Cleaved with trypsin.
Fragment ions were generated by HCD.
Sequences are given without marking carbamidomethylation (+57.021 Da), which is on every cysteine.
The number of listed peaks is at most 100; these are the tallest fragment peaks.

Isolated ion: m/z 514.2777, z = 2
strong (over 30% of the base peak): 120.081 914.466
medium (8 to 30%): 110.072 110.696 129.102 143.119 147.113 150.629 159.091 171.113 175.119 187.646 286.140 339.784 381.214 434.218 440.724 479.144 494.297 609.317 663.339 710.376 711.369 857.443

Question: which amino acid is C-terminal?
K, lysine.

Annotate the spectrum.
120.081 [imm(F)], 129.102 [y1-H2O], 143.119 [a2], 147.113 [y1], 171.113 [b2], 381.214 [y3], 494.297 [y4], 609.317 [y5], 710.376 [y6], 857.443 [y7], 914.466 [y8]

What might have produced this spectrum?
LGFTDLFSK
Estimated probability: 99%